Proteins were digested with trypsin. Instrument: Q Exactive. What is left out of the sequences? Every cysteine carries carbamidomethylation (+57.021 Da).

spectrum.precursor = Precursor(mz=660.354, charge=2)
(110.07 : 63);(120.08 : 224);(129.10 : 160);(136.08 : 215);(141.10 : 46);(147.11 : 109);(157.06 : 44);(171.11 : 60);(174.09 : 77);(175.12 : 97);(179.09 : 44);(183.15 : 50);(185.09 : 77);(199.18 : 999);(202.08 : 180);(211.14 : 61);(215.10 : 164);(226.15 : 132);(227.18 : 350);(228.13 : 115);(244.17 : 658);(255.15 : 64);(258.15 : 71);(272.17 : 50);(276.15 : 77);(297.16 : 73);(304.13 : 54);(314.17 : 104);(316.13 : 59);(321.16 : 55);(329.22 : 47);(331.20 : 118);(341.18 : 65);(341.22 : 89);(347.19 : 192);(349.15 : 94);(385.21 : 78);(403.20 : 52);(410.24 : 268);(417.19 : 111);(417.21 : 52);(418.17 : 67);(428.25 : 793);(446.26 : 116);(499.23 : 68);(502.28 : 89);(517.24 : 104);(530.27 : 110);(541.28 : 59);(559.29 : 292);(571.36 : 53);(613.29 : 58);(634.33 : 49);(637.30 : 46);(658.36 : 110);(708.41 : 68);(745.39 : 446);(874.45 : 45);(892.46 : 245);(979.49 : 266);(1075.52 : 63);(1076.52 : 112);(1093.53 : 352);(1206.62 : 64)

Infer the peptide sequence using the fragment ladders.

For precursor m/z 660.354 and charge 2+: neutral mass 1318.693 Da.

y series | from C-terminus | start H2O + H+ (19.018):
y1 147.11: +128.09 = K
y2 244.17: +97.06 = P
y3 331.20: +87.03 = S
y5 559.29: +228.09 = a gap that fits M + P, or N + N (order open)
y6 658.36: +99.07 = V
y7 745.39: +87.03 = S
y9 979.49: +234.10 = a gap that fits A + Y, or F + S, or H + P (order open)
y10 1093.53: +114.04 = N
y11 1206.62: +113.09 = L/I
Gap from the last y ion to MH+: 113.08 = L/I

b series, read from the N-terminus, beginning at a proton (1.007):
b2 227.18: +226.17 = perhaps L/I + L/I
b3 341.22: +114.04 = N
b4 428.25: +87.03 = S
b(n) 892.46: +464.21 = a stretch that the mass alone does not identify

Across the two ladders, b 428.25 to the complement of y 745.39: 147.07 = F
Across the two ladders, b 892.46 to the complement of y 559.29: 131.04 = M
Across the two ladders, b 892.46 to the complement of y 331.20: 97.05 = P

The spectrum matches ILNSFSVMPSPK, whose calculated mass is 1318.696 Da. Caveat: nothing in these steps tells L from I.

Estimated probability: 99%
What each peak is: 147.11: y1+, 244.17: y2+, 331.20: y3+, 559.29: y5+, 658.36: y6+, 745.39: y7+, 979.49: y9+, 1093.53: y10+, 1206.62: y11+, 227.18: b2+, 341.22: b3+, 428.25: b4+, 892.46: b8+, 129.10: y1-H2O+, 226.15: y2-H2O+, 314.17: y3-NH3+, 541.28: y5-H2O+, 1075.52: y10-H2O+, 1076.52: y10-NH3+, 410.24: b4-H2O+, 874.45: b8-H2O+, 199.18: a2+, 174.09: int NS-CO, 185.09: int PS, 202.08: int NS, 228.13: int LN, 316.13: int MPS, 349.15: int NSF, 120.08: immonium F